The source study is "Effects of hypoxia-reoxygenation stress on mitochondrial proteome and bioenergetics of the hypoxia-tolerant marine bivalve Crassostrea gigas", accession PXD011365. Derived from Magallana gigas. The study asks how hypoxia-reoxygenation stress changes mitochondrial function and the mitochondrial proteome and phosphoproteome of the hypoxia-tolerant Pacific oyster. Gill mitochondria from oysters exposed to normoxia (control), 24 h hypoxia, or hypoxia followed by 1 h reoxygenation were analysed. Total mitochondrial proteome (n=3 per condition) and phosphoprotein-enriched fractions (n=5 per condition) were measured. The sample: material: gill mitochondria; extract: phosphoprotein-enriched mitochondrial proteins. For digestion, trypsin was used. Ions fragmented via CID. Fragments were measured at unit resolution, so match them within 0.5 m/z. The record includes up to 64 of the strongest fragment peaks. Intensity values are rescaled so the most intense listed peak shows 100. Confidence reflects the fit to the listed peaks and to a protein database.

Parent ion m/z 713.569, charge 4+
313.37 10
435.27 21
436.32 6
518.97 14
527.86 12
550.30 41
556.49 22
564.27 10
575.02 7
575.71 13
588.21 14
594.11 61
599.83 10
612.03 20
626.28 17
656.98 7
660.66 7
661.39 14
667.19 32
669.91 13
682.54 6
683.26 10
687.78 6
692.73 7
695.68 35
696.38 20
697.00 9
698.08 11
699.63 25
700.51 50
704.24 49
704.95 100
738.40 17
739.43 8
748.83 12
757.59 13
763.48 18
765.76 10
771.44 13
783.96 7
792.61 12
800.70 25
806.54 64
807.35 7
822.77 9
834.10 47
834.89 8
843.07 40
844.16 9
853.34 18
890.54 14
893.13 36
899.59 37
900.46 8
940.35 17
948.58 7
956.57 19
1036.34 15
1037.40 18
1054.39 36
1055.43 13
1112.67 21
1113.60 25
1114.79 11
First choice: SRDDNQIHGDTVSASTLNSDC[Propionamide]EPYR
Confidence: 85%
Close rivals: other (prob. 15%)
Elemental formula: C114H179N37O47S | Calculated monoisotopic mass: 2850.2475 Da | Bond coverage: 11 of 24 | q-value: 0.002 | Neutral mass: 2850.247 Da | Order not fixed by the main ion series: S1-N5, Q6-V12, S13-S15, P23-Y24
What each peak is: 435.27 -> y3, 436.32 -> y3+i, 527.86 -> y8^2, 564.27 -> y4, 588.21 -> b5, 660.66 -> b12-H2O^2, 667.19 -> b19^3, 669.91 -> b12^2, 738.40 -> y5, 739.43 -> y5+i, 757.59 -> y13^2, 763.48 -> b21^3, 792.61 -> b15^2, 806.54 -> b22^3 or y14^2, 834.10 -> b16-H2O^2, 843.07 -> b16^2, 853.34 -> y6, 890.54 -> b17-H2O^2, 893.13 -> b24^3, 899.59 -> b17^2, 940.35 -> y7, 956.57 -> b18^2, 1036.34 -> y8-H2O, 1037.40 -> y8-NH3, 1054.39 -> y8, 1055.43 -> y8+i